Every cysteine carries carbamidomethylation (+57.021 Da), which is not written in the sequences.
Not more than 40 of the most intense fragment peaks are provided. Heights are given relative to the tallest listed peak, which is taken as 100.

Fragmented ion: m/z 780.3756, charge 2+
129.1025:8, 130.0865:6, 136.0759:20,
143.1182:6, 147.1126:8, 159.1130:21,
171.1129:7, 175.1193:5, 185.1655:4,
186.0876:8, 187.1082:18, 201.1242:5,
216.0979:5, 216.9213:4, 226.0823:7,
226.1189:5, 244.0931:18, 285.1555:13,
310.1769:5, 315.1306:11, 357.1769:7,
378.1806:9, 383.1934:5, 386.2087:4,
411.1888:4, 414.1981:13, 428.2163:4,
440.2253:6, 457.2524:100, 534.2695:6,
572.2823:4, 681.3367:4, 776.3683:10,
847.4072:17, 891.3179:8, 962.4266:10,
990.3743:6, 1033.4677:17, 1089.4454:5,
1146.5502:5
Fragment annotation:
mz,ion
143.12,a(2)+
171.11,b(2)+
175.12,y(1)+
186.09,int. AN
216.10,int. NE-CO
226.08,int. NE-H2O
226.12,int. PQ
244.09,int. NE
285.16,b(3)+
315.13,int. ANE
357.18,int. NEI
414.20,b(4)+
428.22,int. ANEI
440.23,y(4)-NH3+
457.25,y(4)+
572.28,y(5)+
776.37,y(7)+
847.41,y(8)+
962.43,y(9)+
1033.47,y(10)+
1146.55,y(11)+
Interpretation: VANEIADAGFDPQGR
ID confidence: 99%
PTMs: none; Elemental formula: C66H102N20O24; Cleavages seen: 10 of 14; From protein: Replicative DNA helicase (dnaB, B4EYI6); Residues: 136-150; Measured neutral mass: 1558.737 Da; Stretches of unproven order: V1-A2, G9-F10, P12-G14

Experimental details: The study's record names Candida albicans and Proteus mirabilis HI4320. The sample: strain: HI4320; medium: KBM cell culture medium; treatment: none (unconditioned medium); time: 5 h. Protein digestion was performed with trypsin. Note that the instrument was Q Exactive HF.